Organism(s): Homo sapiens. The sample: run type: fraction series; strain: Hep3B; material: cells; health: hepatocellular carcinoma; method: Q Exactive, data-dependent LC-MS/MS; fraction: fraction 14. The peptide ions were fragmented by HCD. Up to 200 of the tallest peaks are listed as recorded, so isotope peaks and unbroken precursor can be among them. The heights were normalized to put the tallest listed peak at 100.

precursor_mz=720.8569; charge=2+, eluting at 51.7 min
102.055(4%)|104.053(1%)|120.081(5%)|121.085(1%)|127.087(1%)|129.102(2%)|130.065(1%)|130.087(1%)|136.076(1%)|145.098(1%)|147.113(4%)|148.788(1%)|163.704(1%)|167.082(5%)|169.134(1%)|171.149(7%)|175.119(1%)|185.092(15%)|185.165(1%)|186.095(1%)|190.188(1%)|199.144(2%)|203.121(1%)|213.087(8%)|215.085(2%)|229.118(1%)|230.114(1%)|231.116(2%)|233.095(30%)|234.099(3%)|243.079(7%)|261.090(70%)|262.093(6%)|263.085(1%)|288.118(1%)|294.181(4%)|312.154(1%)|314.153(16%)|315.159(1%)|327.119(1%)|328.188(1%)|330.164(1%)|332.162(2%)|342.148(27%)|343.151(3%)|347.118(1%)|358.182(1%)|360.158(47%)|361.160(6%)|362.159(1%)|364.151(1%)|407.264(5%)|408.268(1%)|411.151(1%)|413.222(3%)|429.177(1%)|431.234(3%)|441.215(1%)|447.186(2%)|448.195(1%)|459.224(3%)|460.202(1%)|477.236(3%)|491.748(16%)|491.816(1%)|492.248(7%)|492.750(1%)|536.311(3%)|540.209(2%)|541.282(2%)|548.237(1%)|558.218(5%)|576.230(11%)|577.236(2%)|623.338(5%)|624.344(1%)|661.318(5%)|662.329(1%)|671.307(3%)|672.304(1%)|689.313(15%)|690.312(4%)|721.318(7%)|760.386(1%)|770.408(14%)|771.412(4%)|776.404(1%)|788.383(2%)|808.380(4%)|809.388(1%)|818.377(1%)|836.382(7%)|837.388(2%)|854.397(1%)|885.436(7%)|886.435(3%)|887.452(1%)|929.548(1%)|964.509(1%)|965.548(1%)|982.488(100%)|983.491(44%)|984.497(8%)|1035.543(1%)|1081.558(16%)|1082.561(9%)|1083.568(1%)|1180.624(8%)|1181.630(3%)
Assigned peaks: 982.488 y8; 261.090 b2; 360.158 b3; 983.491 y8 isotope; 233.095 a2; 342.148 b3-H2O; 1081.558 y9; 491.748 y8 2+; 689.313 internal PDFSEL; 185.092 internal PD-CO; 770.408 y6; 576.230 internal PDFSE; 1082.561 y9 isotope; 1180.624 y10; 984.497 y8 2nd isotope; 213.087 internal PD; 243.079 b2-H2O; 492.248 y8 2+ isotope; 171.149 internal VV-CO; 885.436 y7; 361.160 b3 isotope; 262.093 b2 isotope; 407.264 y3; 623.338 y5; 120.081 imm F; 690.312 internal PDFSEL isotope; 771.412 y6 isotope; 102.055 a1; 294.181 y2; 147.113 y1; 343.151 b3-H2O isotope; 671.307 b6; 536.311 y4; 459.224 b4; 1181.630 y10 isotope; 886.435 y7 isotope; 477.236 internal FSEL; 431.234 a4; 234.099 a2 isotope; 332.162 a3; 447.186 internal PDFS; 231.116 internal MV; 577.236 internal PDFSE isotope; 129.102 y1-H2O; 199.144 internal VV; 541.282 y9 2+; 364.151 internal FSE; 818.377 b7; 130.087 y1-NH3; 203.121 internal MV-CO; 1083.568 y9 2nd isotope; 330.164 internal SEL; 441.215 b4-H2O; 312.154 internal VPD; 104.053 imm M; 624.344 y5 isotope; 408.268 y3 isotope; 672.304 b6 isotope; 492.750 y8 2+ 2nd isotope; 186.095 internal PD-CO isotope; 121.085 imm F isotope
Possible sequences:
  EMVVPDFSELFK	99%
PTMs: none; Elemental formula: C67H101N13O20S; Calculated mass: 1439.7007 Da; Precursor error: -1.0 ppm; Share of listed intensity explained: 87%; Bonds covered: 10 of 11; From protein: Endoplasmic reticulum transmembrane helix translocase (ATP13A1, Q9HD20); Residues the ladder does not order: E1-M2